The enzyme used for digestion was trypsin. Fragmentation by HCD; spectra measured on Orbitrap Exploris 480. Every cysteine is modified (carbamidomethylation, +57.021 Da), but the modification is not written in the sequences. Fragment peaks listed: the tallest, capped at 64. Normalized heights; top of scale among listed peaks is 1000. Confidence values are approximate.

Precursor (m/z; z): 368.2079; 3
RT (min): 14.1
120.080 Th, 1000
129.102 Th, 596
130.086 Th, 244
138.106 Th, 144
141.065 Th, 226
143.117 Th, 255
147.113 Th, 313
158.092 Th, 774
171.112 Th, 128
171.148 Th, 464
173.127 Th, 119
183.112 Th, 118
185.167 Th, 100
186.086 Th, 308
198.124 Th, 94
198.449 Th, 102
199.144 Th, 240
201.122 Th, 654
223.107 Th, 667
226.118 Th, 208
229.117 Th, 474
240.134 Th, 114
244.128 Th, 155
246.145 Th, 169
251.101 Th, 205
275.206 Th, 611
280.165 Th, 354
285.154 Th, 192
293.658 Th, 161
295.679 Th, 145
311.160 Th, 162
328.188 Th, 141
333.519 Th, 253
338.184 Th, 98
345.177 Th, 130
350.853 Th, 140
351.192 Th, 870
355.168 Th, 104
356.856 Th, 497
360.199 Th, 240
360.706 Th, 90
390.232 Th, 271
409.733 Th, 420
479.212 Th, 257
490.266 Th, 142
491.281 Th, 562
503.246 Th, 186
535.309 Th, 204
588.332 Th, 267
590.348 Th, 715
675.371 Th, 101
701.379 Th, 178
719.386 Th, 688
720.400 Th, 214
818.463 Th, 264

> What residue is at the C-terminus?
That is lysine (K).

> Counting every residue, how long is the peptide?
A total of 10 residues.

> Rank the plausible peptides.
NAVVEVTDKK, confident

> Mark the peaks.
129.102 (y1-H2O); 130.086 (y1-NH3); 138.106 (y2^2+); 143.117 (internal AV-CO); 147.113 (y1); 158.092 (a2); 171.112 (internal AV); 171.148 (internal VV-CO); 173.127 (internal VT-CO); 183.112 (internal VT-H2O); 186.086 (b2); 199.144 (internal VV); 201.122 (internal VT); 229.117 (internal VE); 244.128 (internal DK); 246.145 (y4^2+); 275.206 (y2); 285.154 (b3); 295.679 (y5^2+); 345.177 (internal TDK); 351.192 (y6-H2O^2+); 360.199 (y6^2+); 390.232 (y3); 409.733 (y7^2+); 491.281 (y4); 590.348 (y5); 701.379 (y6-H2O); 719.386 (y6); 818.463 (y7)

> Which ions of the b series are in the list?
b2 and b3.

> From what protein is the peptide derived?
C-CAP/cofactor C-like domain-containing protein (cas-2, O02096), residues 320 to 329.